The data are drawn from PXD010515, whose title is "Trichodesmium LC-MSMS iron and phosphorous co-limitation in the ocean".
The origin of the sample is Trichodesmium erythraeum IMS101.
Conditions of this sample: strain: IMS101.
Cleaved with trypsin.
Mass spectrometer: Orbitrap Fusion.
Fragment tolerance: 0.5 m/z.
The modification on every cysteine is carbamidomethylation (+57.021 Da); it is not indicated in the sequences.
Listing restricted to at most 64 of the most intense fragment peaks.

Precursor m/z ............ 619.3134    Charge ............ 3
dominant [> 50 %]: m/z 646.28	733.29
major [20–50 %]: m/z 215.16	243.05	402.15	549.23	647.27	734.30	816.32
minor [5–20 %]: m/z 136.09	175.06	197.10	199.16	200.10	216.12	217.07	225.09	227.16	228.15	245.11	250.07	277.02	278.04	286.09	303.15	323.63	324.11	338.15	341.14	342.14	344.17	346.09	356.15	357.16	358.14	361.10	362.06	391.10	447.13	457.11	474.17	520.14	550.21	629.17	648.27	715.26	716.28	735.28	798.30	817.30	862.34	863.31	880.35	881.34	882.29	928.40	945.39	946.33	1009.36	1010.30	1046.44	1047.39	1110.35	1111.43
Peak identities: {"175.06": "y1 +R", "303.15": "y2 +Q", "402.15": "y3 +V", "549.23": "y4 +F", "646.28": "y5 +P", "323.63": "y5(2+)", "733.29": "y6 +S", "880.35": "y7 +M(ox)", "1009.36": "y8 +E", "1110.35": "y9 +T", "243.05": "b2 +EL", "356.15": "b3 +I", "286.09": "y2-17", "715.26": "y6-18", "862.34": "y7-18", "798.30": "y13-18(2+)", "225.09": "b2-18", "338.15": "b3-18", "215.16": "a2", "136.09": "immonium Y", "550.21": "y4+i", "647.27": "y5+i", "881.34": "y7+i", "1010.30": "y8+i", "1111.43": "y9+i"}
ID: ELIINYTEM(ox)SPFVQR
Posterior probability: 99%
Mods: oxidation on M9 | Molecular formula: C83H130N20O26S | Monoisotopic mass: 1854.9186 Da | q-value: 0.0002 | Species: Trichodesmium erythraeum | Residues the ladder does not order: E1-L2, I4-Y6